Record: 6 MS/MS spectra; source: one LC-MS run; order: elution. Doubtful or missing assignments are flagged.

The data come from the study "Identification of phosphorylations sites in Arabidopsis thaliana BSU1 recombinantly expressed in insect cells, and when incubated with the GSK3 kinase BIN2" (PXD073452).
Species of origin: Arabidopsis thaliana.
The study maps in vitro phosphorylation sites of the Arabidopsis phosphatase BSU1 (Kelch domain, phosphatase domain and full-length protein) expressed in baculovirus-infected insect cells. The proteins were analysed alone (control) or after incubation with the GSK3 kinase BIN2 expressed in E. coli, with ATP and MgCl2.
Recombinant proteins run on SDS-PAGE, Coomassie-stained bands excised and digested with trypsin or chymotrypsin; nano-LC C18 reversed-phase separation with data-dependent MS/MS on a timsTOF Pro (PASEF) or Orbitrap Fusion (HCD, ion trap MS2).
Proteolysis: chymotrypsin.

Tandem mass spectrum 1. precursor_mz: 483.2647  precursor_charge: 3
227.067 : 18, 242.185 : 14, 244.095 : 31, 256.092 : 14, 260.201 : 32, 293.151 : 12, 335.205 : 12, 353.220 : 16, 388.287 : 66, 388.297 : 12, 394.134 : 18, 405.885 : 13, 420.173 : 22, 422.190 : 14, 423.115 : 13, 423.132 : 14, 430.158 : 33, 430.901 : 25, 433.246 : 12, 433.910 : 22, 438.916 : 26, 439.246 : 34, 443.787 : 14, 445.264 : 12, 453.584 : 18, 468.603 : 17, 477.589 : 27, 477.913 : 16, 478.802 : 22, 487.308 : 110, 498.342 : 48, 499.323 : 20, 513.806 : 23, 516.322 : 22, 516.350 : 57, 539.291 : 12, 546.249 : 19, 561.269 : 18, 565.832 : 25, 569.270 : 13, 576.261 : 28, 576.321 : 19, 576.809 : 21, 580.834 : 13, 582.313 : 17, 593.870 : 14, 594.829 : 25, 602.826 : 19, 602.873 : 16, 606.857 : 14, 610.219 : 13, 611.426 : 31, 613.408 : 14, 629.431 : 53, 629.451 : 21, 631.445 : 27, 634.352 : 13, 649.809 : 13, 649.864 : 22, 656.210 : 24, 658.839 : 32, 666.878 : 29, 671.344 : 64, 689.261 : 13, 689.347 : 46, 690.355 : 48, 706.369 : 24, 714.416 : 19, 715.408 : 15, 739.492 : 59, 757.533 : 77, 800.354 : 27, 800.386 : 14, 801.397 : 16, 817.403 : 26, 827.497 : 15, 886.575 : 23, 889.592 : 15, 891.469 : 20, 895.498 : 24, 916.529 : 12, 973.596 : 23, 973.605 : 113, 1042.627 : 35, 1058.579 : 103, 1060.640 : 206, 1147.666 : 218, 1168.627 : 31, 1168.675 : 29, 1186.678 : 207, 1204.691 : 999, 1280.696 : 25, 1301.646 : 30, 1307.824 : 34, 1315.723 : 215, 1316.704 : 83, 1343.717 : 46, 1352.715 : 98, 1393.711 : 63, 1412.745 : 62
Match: DQGSSSEKIQKLK
Est. probability: 99%
Matched intensity: 58% | Protein match: Chymotrypsinogen A (P00766) | Organism: Bos taurus | Observed mass: 1446.772 Da | Specificity: one end was not made by the enzyme | Residues whose order the peaks leave open: none
Fragment annotation:
* 260.201 = y(2)
* 388.287 = y(3)
* 516.350 = y(4)
* 629.431 = y(5)
* 757.533 = y(6)
* 886.575 = y(7)
* 443.787 = y(7)++
* 973.605 = y(8)
* 487.308 = y(8)++
* 1060.640 = y(9)
* 1147.666 = y(10)
* 1204.691 = y(11)
* 666.878 = y(12)++
* 244.095 = b(2)
* 1301.646 = b(12)
* 242.185 = y(2)-H2O
* 498.342 = y(4)-H2O
* 499.323 = y(4)-NH3
* 478.802 = y(8)-NH3++
* 1042.627 = y(9)-H2O
* 565.832 = y(10)-NH3++
* 1186.678 = y(11)-H2O
* 1315.723 = y(12)-NH3
* 227.067 = b(2)-NH3
* 477.589 = precursor-NH3+++

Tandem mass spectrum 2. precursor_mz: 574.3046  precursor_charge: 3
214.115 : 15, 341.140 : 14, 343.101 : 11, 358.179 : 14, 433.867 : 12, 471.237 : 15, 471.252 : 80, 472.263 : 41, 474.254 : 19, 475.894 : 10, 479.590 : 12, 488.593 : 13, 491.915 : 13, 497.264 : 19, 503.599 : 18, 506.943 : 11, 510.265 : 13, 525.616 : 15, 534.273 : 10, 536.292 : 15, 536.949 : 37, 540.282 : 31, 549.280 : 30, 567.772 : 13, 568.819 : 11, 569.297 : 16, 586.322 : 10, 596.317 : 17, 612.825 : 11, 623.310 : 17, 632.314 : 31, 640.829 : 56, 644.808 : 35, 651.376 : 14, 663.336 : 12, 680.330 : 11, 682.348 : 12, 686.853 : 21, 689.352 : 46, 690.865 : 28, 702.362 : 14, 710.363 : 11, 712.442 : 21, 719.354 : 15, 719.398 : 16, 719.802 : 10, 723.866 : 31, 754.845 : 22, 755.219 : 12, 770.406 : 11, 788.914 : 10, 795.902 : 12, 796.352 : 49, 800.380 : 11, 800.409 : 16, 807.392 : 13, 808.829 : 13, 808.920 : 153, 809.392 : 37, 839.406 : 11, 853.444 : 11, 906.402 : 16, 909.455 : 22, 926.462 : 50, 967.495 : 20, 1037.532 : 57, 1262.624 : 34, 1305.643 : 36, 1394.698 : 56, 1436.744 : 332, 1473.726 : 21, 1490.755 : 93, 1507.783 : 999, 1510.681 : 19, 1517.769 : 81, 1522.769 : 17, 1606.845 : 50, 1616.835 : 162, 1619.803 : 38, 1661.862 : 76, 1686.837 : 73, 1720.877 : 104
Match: NVAGVC[Carbamidomethyl]HRDLKPQNL
Est. probability: 70%
Also possible: none of these [30%]
Observed mass: 1719.892 Da
Fragment annotation:
* 471.252 = y(4)
* 712.442 = y(6)
* 640.829 = y(10)++
* 1436.744 = y(12)
* 1507.783 = y(13)
* 1606.845 = y(14)
* 214.115 = b(2)
* 1262.624 = y(10)-H2O
* 632.314 = y(10)-NH3++
* 710.363 = y(12)-NH3++
* 1490.755 = y(13)-NH3
* 1720.877 = precursor

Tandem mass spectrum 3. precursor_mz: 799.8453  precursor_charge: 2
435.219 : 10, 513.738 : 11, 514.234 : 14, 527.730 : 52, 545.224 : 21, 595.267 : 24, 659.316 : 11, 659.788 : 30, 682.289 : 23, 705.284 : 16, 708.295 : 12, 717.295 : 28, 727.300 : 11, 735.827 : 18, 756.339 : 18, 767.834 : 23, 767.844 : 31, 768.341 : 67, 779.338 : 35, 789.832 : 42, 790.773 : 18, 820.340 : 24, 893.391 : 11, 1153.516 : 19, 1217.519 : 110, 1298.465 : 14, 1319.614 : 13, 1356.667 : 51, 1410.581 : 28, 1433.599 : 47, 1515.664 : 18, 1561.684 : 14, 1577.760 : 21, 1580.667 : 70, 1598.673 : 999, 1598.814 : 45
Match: EIRC[Carbamidomethyl]M[Oxidation]NPHYTDF
Est. probability: 99%
Matched intensity: 72% | Observed mass: 1597.676 Da | Specificity: one end was not made by the enzyme | Residues whose order the peaks leave open: E1-M5
Fragment annotation:
* 545.224 = y(4)
* 682.289 = y(5)
* 779.338 = y(6)
* 893.391 = y(7)
* 820.340 = b(6)
* 527.730 = b(8)++
* 1217.519 = b(9)
* 659.788 = b(10)++
* 1433.599 = b(11)
* 717.295 = b(11)++
* 1153.516 = b(9)-CH4SO
* 708.295 = b(11)-H2O++
* 767.844 = precursor-CH4SO++
* 1598.673 = precursor

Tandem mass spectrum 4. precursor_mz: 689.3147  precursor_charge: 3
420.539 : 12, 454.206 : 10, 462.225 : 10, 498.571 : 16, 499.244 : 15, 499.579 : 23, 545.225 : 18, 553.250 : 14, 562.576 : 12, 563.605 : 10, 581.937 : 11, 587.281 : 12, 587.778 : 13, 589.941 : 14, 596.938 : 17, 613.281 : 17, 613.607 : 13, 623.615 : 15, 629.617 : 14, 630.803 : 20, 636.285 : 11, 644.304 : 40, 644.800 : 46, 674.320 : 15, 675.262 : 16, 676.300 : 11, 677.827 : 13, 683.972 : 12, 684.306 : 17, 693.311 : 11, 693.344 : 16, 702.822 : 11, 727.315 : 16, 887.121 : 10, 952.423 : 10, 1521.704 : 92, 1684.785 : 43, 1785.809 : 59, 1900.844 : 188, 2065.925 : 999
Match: PTREEIRC[Carbamidomethyl]MNPHYTDF
Est. probability: 90%
Matched intensity: 80% | Observed mass: 2064.922 Da | Specificity: one end was not made by the enzyme | Residues whose order the peaks leave open: P1-E5, I6-M9, P11-H12
Fragment annotation:
* 545.225 = y(4)
* 727.315 = y(11)++
* 587.281 = b(9)++
* 644.304 = b(10)++
* 1521.704 = b(12)
* 1684.785 = b(13)
* 1785.809 = b(14)
* 1900.844 = b(15)
* 684.306 = b(11)-NH3++
* 2065.925 = precursor
* 587.778 = b(9)++ M+1
* 644.800 = b(10)++ M+1

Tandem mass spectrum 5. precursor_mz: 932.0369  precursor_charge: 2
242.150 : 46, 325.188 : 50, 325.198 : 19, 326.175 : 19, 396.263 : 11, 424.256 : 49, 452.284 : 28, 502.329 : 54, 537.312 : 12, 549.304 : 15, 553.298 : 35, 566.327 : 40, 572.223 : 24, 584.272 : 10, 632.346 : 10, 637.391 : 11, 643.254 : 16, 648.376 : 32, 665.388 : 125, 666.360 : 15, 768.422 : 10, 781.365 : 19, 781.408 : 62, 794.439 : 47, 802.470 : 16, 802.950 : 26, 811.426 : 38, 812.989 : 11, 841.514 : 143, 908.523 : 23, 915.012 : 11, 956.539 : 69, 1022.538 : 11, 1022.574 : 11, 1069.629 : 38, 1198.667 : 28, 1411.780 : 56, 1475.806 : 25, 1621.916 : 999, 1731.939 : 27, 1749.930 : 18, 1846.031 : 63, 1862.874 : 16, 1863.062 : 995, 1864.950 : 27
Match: LQPLNVEIDPEIQKVK
Est. probability: 99%
Matched intensity: 85% | Protein match: Keratin, type II cytoskeletal 1 (KRT1, P04264) | Organism: Homo sapiens | Observed mass: 1862.059 Da | Specificity: one end was not made by the enzyme | Residues whose order the peaks leave open: L1-Q2, P3-L4, P10-I12, Q13-K16
Fragment annotation:
* 502.329 = y(4)
* 841.514 = y(7)
* 956.539 = y(8)
* 1069.629 = y(9)
* 1198.667 = y(10)
* 1411.780 = y(12)
* 1621.916 = y(14)
* 242.150 = b(2)
* 452.284 = b(4)
* 566.327 = b(5)
* 665.388 = b(6)
* 794.439 = b(7)
* 1022.538 = b(9)
* 802.950 = y(14)-NH3++
* 1731.939 = y(15)-H2O
* 549.304 = b(5)-NH3
* 648.376 = b(6)-NH3
* 1863.062 = precursor
* 325.188 = int. PLN
* 424.256 = int. PLNV
* 553.298 = int. PLNVE

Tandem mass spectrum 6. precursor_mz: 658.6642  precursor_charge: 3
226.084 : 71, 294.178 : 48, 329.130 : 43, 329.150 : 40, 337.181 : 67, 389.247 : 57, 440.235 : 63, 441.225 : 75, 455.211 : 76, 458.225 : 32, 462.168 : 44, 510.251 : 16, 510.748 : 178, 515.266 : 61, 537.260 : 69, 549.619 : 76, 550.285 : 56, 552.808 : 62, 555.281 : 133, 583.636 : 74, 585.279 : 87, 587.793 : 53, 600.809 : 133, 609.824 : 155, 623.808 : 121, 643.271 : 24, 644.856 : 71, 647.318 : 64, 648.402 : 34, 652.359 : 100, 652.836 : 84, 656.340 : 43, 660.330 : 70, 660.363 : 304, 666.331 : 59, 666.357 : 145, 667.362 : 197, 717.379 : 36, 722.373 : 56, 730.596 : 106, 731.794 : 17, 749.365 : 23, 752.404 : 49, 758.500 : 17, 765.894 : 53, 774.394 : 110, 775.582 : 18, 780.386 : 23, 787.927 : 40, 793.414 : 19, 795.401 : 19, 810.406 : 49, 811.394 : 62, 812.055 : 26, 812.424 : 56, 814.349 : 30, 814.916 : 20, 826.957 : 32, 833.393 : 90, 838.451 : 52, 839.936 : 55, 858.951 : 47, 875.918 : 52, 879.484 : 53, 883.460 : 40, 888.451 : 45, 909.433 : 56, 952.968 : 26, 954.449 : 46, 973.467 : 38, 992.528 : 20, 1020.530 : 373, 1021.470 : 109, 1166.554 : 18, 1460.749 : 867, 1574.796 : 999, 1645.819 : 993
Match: DRLAEAHNLPTIENAFY
Est. probability: 90%
Matched intensity: 53% | Observed mass: 1972.971 Da | Specificity: one end was not made by the enzyme | Residues whose order the peaks leave open: D1-A6, H7-L9, P10-T11, F16-Y17
Fragment annotation:
* 329.150 = y(2)
* 643.271 = y(5)
* 954.449 = y(8)
* 656.340 = b(6)
* 1020.530 = b(9)
* 609.824 = b(11)++
* 666.357 = b(12)++
* 1460.749 = b(13)
* 1574.796 = b(14)
* 1645.819 = b(15)
* 550.285 = b(10)-H2O++
* 600.809 = b(11)-H2O++
* 722.373 = b(13)-NH3++
* 814.916 = b(15)-NH3++
* 888.451 = b(16)-NH3++
* 992.528 = a(9)
* 458.225 = int. TIEN
* 555.281 = int. PTIEN